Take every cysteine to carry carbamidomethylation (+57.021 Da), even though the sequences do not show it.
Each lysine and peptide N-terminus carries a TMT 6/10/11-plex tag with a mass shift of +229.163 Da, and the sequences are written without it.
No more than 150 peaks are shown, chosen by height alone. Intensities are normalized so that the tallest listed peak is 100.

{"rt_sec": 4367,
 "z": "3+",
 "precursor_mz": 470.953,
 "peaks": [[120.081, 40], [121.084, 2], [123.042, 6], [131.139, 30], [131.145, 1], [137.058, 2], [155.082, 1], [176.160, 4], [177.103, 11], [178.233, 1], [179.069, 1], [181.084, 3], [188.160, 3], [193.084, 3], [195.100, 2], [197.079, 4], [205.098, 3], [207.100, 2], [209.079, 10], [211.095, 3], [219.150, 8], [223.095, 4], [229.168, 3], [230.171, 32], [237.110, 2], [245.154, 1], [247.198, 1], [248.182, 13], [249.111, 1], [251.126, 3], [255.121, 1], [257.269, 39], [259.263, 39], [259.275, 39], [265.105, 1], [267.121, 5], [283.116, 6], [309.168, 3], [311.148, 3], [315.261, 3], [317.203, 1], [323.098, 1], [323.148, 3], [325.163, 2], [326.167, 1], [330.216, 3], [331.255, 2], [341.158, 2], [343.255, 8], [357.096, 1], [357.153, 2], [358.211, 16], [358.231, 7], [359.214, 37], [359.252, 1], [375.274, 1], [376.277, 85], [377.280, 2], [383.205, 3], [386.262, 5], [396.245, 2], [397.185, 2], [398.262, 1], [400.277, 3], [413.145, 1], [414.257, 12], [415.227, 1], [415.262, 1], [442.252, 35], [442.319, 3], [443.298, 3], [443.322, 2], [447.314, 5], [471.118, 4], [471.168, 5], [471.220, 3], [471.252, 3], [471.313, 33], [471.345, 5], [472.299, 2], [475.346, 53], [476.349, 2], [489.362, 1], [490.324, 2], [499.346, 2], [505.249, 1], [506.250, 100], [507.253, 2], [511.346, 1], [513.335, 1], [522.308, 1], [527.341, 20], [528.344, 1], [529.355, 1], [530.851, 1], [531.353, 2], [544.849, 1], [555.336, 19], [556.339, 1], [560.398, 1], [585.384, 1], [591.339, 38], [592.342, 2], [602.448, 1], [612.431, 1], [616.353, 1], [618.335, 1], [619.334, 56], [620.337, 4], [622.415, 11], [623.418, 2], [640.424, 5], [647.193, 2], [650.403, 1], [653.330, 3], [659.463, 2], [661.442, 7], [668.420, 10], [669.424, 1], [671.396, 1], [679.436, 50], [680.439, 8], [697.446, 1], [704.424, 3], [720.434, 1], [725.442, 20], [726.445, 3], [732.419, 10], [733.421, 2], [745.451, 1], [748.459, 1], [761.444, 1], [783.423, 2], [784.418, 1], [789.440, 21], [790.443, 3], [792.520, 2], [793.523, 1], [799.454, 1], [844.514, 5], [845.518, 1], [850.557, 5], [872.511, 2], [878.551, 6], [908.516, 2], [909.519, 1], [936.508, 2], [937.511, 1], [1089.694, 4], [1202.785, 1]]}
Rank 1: EM(+15.99)LLGFVK [confident]
Mods: oxidation on M2; Molecular formula: C60[13C]8H113N11[15N]2O16S; Intensity explained: 61%; Bonds covered: 7 of 7; Protein: Agmatinase (speB, P70999); Residues: 283-290; Precursor neutral mass: 1409.837 Da
What each peak is: b2 (506.250); y1 (376.277); b3 (619.334); y2 (475.346); y4 (679.436); imm(F) (120.081); a3 (591.339); b1 (359.214); b2-CH4SO (442.252); intact tag (230.171); reporter ion (131.139); b5 (789.440); b5-CH4SO (725.442); b3-CH4SO (555.336); y3 (622.415); internal-GF-CO (177.103); b4-CH4SO (668.420); b4 (732.419); y4+i (680.439); b3+i (620.337); internal-GF (205.098); b5+i (790.443); a4 (704.424); b5-CH4SO+i (726.445); a3+i (592.342); a6 (908.516); b6 (936.508); y2+i (476.349); b6-CH4SO (872.511); b2+i (507.253); y5 (792.520); y1+i (377.280); y3+i (623.418); b4+i (733.421); imm(F)+i (121.084); y1-NH3 (359.252); reporter ion (131.145); a6+i (909.519); b4-CH4SO+i (669.424); b6+i (937.511); y5+i (793.523); b3-CH4SO+i (556.339); a5 (761.444)

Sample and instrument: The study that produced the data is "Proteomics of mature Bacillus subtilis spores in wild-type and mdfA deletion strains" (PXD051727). Derived from Bacillus subtilis PY79. Digestion enzyme: trypsin. The spectra were recorded on Orbitrap Fusion.